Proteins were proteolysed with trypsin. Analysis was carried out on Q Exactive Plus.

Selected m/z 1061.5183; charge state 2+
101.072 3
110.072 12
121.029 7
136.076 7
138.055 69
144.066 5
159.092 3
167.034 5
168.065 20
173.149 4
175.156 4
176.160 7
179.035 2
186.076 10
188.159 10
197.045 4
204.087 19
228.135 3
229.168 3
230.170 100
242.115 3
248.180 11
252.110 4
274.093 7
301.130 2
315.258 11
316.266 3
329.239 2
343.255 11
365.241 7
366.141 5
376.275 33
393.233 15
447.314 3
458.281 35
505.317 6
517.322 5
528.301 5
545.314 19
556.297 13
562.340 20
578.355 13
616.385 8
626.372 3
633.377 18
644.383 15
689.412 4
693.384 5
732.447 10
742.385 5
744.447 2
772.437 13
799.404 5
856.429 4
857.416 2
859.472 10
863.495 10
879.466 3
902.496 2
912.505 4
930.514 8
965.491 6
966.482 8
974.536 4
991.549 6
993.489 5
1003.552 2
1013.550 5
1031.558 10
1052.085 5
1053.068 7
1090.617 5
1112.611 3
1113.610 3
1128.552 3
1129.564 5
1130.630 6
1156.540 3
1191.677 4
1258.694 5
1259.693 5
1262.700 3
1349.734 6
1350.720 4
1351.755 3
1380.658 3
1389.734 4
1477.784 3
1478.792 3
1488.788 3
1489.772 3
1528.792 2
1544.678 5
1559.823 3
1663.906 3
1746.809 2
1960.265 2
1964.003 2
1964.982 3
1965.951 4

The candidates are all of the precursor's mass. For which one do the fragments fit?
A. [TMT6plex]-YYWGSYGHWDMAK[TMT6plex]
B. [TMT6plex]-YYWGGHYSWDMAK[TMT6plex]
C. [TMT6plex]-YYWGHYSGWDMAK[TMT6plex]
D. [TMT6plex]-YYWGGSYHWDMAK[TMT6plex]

[TMT6plex]-YYWGGHYSWDMAK[TMT6plex] (B). Series b and y, matched ions: 11 for A, 16 for B, 11 for C and 12 for D.

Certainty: near certain
Fragment assignments: 230.170 = whole tag, 376.275 = y1, 393.233 = b1, 578.355 = y3, 556.297 = b2, 110.072 = H immonium, 966.482 = y6, 365.241 = a1, 136.076 = Y immonium, 965.491 = a6, 993.489 = b6, 693.384 = y4, 1129.564 = y7, 742.385 = b3, 1544.678 = b10, 799.404 = b4, 528.301 = a2, 856.429 = b5, 879.466 = y5, 159.092 = W immonium, 1156.540 = b7, 1128.552 = a7, 1380.658 = y10, 447.314 = y2
Likely interfering peptide: [TMT6plex]-IDSVQSATVQMVAGEK[TMT6plex] (2+, m/z 1061.08): 458.281 = b2, 505.317 = y2, 545.314 = b3, 562.340 = y3, 633.377 = y4, 644.383 = b4, 732.447 = y5, 859.472 = b6, 930.514 = b7, 991.549 = y7, 1031.558 = b8, 1090.617 = y8, 1130.630 = b9, 1258.694 = b10, 1262.700 = y10, 1349.734 = y11, 1389.734 = b11, 1477.784 = y12